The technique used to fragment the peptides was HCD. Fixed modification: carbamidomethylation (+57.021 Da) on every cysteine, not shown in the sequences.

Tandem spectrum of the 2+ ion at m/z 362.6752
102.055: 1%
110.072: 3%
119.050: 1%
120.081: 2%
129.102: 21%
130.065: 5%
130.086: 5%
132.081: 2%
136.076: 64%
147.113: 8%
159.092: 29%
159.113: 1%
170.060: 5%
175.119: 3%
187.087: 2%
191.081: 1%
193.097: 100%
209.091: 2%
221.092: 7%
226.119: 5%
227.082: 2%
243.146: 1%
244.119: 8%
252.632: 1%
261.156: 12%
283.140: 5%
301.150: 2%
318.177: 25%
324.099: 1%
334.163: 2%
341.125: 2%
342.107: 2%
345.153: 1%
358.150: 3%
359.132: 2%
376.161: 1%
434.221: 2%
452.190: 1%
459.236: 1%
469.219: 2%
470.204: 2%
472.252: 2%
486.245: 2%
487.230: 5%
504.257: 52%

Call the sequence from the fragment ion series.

The precursor sits at m/z 362.6752 with charge 2+, so the neutral mass is 723.336 Da.

y series, read from the C-terminus, starting from water plus a proton (19.018):
y1 147.113: +128.095 = K
y2 261.156: +114.043 = N
y3 318.177: +57.021 = G
y4 504.257: +186.080 = W
From the last y ion to the whole peptide (MH+): 220.09 = maybe G + Y; order not shown

So far the sequence reads {220.09}WGNK, with masses in place of the unread parts.

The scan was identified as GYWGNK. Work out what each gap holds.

Gap 220.09 -> GY (220.085)
Calculated mass 723.334 Da; observed 723.336 Da.

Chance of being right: 0.99
Peak labels: 129.102 y1-H2O, 130.086 y1-NH3, 136.076 immonium Y, 147.113 y1, 159.092 immonium W, 193.097 a2, 221.092 b2, 243.146 y2-H2O, 244.119 y4-NH3++, 252.632 y4++, 261.156 y2, 301.150 y3-NH3, 318.177 y3, 334.163 y5++, 358.150 internal WGN, 486.245 y4-H2O, 487.230 y4-NH3, 504.257 y4